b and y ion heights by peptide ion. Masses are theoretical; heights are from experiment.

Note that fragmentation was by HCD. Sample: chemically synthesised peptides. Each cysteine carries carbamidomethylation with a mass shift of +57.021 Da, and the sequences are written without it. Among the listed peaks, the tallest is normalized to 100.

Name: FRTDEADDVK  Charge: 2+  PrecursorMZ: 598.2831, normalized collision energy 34
147.113 ... 30 (y1+);
246.181 ... 33 (y2+);
304.177 ... 3 (b2+);
325.151 ... 1 (b5++);
360.669 ... 1 (b6++);
361.208 ... 4 (y3+);
405.224 ... 1 (b3+);
418.183 ... 2 (b7++);
475.696 ... 2 (b8++);
476.235 ... 1 (y4+);
520.251 ... 9 (b4+);
547.272 ... 2 (y5+);
649.294 ... 8 (b5+);
676.315 ... 2 (y6+);
720.331 ... 5 (b6+);
791.342 ... 1 (y7+);
835.358 ... 19 (b7+);
892.389 ... 3 (y8+);
950.385 ... 100 (b8+);
1049.453 ... 9 (b9+)

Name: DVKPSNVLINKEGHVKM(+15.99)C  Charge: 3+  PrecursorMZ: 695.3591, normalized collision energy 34
179.048 ... 100 (y1+);
215.103 ... 12 (b2+);
326.084 ... 48 (y2+);
343.198 ... 4 (b3+);
345.657 ... 3 (y5++);
370.701 ... 3 (b7++);
374.167 ... 2 (y6++);
438.689 ... 3 (y7++);
440.250 ... 3 (b4+);
454.179 ... 38 (y3+);
502.736 ... 4 (y8++);
553.247 ... 14 (y4+);
559.758 ... 7 (y9++);
616.300 ... 7 (y10++);
641.325 ... 25 (b6+);
672.842 ... 7 (y11++);
690.306 ... 9 (y5+);
722.376 ... 7 (y12++);
740.394 ... 23 (b7+);
747.328 ... 22 (y6+);
766.415 ... 3 (b14++);
779.397 ... 7 (y13++);
822.913 ... 11 (y14++);
853.478 ... 9 (b8+);
871.440 ... 50 (y15++);
876.370 ... 13 (y7+);
935.487 ... 8 (y16++);
1004.465 ... 7 (y8+);
1118.508 ... 18 (y9+);
1231.592 ... 11 (y10+);
1344.676 ... 4 (y11+)

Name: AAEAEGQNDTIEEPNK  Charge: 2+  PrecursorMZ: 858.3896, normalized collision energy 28
143.081 ... 29 (b2+);
147.113 ... 5 (y1+);
261.156 ... 7 (y2+);
272.124 ... 49 (b3+);
343.161 ... 27 (b4+);
358.208 ... 100 (y3+);
472.204 ... 17 (b5+);
487.251 ... 28 (y4+);
529.225 ... 4 (b6+);
616.294 ... 32 (y5+);
622.791 ... 3 (y11++);
657.284 ... 7 (b7+);
687.313 ... 4 (y12++);
722.831 ... 7 (y13++);
729.378 ... 13 (y6+);
771.327 ... 3 (b8+);
787.352 ... 4 (y14++);
830.425 ... 14 (y7+);
886.354 ... 4 (b9+);
945.452 ... 15 (y8+);
987.401 ... 4 (b10+);
1059.495 ... 34 (y9+);
1100.485 ... 3 (b11+);
1187.554 ... 11 (y10+);
1229.528 ... 4 (b12+);
1244.575 ... 67 (y11+);
1358.571 ... 5 (b13+);
1373.618 ... 31 (y12+);
1444.655 ... 14 (y13+);
1573.698 ... 2 (y14+)

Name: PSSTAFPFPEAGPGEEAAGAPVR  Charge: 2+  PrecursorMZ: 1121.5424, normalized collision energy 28
175.119 ... 5 (y1+);
185.092 ... 5 (b2+);
272.124 ... 7 (b3+);
371.240 ... 16 (y3+);
373.172 ... 10 (b4+);
442.277 ... 3 (y4+);
444.209 ... 41 (b5+);
499.299 ... 9 (y5+);
570.336 ... 5 (y6+);
591.277 ... 82 (b6+);
641.373 ... 7 (y7+);
688.330 ... 12 (b7+);
704.347 ... 27 (y15++);
770.416 ... 7 (y8+);
777.881 ... 4 (y16++);
826.407 ... 30 (y17++);
835.398 ... 22 (b8+);
899.458 ... 1 (y9+);
899.942 ... 28 (y18++);
932.451 ... 1 (b9+);
935.460 ... 2 (y19++);
956.480 ... 1 (y10+);
1053.532 ... 16 (y11+);
1061.494 ... 5 (b10+);
1110.554 ... 26 (y12+);
1132.531 ... 6 (b11+);
1181.591 ... 16 (y13+);
1189.552 ... 3 (b12+);
1310.634 ... 4 (y14+);
1407.686 ... 63 (y15+);
1554.755 ... 9 (y16+);
1651.807 ... 100 (y17+);
1798.876 ... 8 (y18+);
1869.913 ... 2 (y19+)

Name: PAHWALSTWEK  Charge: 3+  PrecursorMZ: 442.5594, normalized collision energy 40
147.113 ... 40 (y1+);
153.582 ... 2 (b3++);
169.097 ... 11 (b2+);
246.621 ... 33 (b4++);
276.155 ... 39 (y2+);
282.140 ... 16 (b5++);
282.145 ... 16 (y4++);
306.156 ... 100 (b3+);
382.198 ... 2 (b7++);
382.203 ... 2 (y6++);
462.235 ... 30 (y3+);
492.235 ... 26 (b4+);
563.273 ... 51 (b5+);
563.282 ... 51 (y4+);
650.314 ... 32 (y5+);
676.357 ... 6 (b6+);
763.389 ... 10 (b7+);
763.398 ... 10 (y6+);
834.436 ... 4 (y7+)